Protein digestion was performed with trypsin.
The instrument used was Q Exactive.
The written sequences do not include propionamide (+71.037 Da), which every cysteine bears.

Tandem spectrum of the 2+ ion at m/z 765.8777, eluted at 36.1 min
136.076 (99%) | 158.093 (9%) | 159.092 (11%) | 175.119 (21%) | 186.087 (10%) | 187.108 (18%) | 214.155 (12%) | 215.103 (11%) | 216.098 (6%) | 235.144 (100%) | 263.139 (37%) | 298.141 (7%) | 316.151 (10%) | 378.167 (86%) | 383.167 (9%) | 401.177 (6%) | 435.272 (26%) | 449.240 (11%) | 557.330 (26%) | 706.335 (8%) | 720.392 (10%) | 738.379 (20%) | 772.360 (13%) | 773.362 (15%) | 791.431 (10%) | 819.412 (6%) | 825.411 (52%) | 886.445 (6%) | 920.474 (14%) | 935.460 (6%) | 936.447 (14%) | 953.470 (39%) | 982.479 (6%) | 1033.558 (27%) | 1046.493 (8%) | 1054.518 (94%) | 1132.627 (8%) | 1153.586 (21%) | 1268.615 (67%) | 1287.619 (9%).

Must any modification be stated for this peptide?
No.

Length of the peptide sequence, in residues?
Number of residues: 13.

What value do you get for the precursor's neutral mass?
Neutral mass: 1529.741 Da; formula: (m/z − 1.00728) × 2.

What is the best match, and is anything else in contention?
YVDVTQSSTDFLR
Probability correct: 99%

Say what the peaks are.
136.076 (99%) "immonium Y" | 158.093 (9%) "y1-NH3" | 159.092 (11%) "?" | 175.119 (21%) "y1" | 186.087 (10%) "?" | 187.108 (18%) "internal VD-CO" | 214.155 (12%) "?" | 215.103 (11%) "internal VD" | 216.098 (6%) "internal QS" | 235.144 (100%) "a2" | 263.139 (37%) "b2" | 298.141 (7%) "internal DVT-H2O" | 316.151 (10%) "internal DVT" | 378.167 (86%) "b3" | 383.167 (9%) "?" | 401.177 (6%) "?" | 435.272 (26%) "y3" | 449.240 (11%) "?" | 557.330 (26%) "?" | 706.335 (8%) "b6" | 720.392 (10%) "?" | 738.379 (20%) "y6" | 772.360 (13%) "?" | 773.362 (15%) "?" | 791.431 (10%) "?" | 819.412 (6%) "?" | 825.411 (52%) "y7" | 886.445 (6%) "?" | 920.474 (14%) "?" | 935.460 (6%) "y8-H2O" | 936.447 (14%) "y8-NH3" | 953.470 (39%) "y8" | 982.479 (6%) "?" | 1033.558 (27%) "?" | 1046.493 (8%) "?" | 1054.518 (94%) "y9" | 1132.627 (8%) "?" | 1153.586 (21%) "y10" | 1268.615 (67%) "y11" | 1287.619 (9%) "?".

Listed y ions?
y1, y3, y6, y7, y8, y9, y10 and y11.

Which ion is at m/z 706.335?
Peak m/z 706.335 -> b6: the first 6 residues (YVDVTQ), charge 1+.

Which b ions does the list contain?
b2, b3 and b6.